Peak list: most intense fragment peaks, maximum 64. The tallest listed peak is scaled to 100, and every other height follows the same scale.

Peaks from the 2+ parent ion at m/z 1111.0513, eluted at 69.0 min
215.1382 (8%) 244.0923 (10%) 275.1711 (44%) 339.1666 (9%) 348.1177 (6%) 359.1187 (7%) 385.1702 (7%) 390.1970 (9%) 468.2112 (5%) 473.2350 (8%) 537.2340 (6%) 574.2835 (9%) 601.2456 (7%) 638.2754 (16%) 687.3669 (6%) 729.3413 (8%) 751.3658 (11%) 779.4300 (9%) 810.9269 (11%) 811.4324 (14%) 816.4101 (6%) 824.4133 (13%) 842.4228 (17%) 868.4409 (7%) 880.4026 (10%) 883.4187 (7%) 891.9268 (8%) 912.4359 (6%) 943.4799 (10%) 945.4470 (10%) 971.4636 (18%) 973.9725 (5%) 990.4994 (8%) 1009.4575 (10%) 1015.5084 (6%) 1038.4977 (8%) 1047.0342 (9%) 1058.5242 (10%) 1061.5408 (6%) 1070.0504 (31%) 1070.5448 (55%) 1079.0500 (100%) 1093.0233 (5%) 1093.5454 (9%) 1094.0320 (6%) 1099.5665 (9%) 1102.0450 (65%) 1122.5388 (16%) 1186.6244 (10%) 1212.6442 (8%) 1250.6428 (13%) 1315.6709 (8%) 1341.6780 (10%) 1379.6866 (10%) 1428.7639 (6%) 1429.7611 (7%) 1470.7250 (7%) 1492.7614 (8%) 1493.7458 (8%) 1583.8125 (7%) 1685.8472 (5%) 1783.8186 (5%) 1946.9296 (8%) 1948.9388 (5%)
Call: ELNEDKLEKLEELTM[Oxidation]DGAK (confidence 99%)
PTMs: oxidation on M15 | Elemental formula: C93H157N23O37S | Monoisotopic mass: 2220.0831 Da | Mass error: +2.2 ppm | Bonds covered: 13 of 18 | Source protein: Nucleolar protein 56 (NOP56, O00567) | Location: 222-240 | Organism: Homo sapiens | Measured neutral mass: 2220.088 Da | Order not fixed by the main ion series: E1-E4, G17-K19
Fragment annotation: 215.1382 (a2) | 244.0923 (internal-NE) | 275.1711 (y3) | 339.1666 (b3-H2O) | 359.1187 (internal-NED) | 390.1970 (y4) | 468.2112 (b4-H2O) | 473.2350 (y5-CH4SO) | 537.2340 (y5) | 574.2835 (y6-CH4SO) | 601.2456 (b5) | 638.2754 (y6) | 687.3669 (y7-CH4SO) | 729.3413 (b6) | 751.3658 (y7) | 810.9269 (y14++) | 811.4324 (y14++ iso1) | 816.4101 (y8-CH4SO) | 824.4133 (b7-H2O) | 842.4228 (b7) | 868.4409 (y15++) | 880.4026 (y8) | 945.4470 (y9-CH4SO) | 971.4636 (b8) | 973.9725 (b16++) | 1009.4575 (y9) | 1079.0500 (parent-CH4SO++) | 1099.5665 (b9) | 1102.0450 (parent-H2O++) | 1122.5388 (y10) | 1186.6244 (y11-CH4SO) | 1212.6442 (b10) | 1250.6428 (y11) | 1315.6709 (y12-CH4SO) | 1341.6780 (b11) | 1379.6866 (y12) | 1428.7639 (y13-CH4SO) | 1429.7611 (y13-CH4SO iso1) | 1470.7250 (b12) | 1492.7614 (y13) | 1583.8125 (b13) | 1946.9296 (b16)

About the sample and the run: Sample organism: Homo sapiens. Recorded for this sample: method: label-free. Proteolysis: trypsin. The experiment used HCD for fragmentation.